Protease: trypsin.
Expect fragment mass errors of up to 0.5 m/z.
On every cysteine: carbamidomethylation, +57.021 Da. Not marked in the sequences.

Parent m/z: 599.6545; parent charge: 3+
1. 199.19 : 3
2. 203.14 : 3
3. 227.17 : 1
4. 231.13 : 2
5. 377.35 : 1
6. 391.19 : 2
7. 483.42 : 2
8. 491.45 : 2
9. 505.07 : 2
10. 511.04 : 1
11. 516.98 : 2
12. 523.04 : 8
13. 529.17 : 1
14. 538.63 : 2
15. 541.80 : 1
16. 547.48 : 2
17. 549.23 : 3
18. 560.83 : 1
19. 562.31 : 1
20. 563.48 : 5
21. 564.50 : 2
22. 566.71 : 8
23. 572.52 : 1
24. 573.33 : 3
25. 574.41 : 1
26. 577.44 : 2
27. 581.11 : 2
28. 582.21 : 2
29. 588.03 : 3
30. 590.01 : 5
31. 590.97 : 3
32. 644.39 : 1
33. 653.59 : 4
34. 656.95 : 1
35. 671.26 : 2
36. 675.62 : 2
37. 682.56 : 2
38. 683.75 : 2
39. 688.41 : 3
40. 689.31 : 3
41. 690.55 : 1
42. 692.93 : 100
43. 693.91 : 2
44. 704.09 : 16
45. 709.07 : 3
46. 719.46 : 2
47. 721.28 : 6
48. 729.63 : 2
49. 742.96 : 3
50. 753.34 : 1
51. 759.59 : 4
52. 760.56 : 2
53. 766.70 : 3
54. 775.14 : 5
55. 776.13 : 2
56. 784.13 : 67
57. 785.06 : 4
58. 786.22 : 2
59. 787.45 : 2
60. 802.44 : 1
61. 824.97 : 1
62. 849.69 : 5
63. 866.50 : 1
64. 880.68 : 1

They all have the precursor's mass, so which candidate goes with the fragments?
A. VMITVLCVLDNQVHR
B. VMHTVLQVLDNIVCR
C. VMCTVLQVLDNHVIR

The answer is C. Tally of matched b and y ions: 5 for A, 7 for B and 12 for C.

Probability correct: 99%
Assigned peaks:
- 203.14: a2
- 231.13: b2
- 391.19: b3
- 547.48: y9++
- 573.33: b5-H2O
- 574.41: b5-H2O isotope
- 653.59: y11++
- 704.09: y12++
- 784.13: y13++
- 849.69: y14++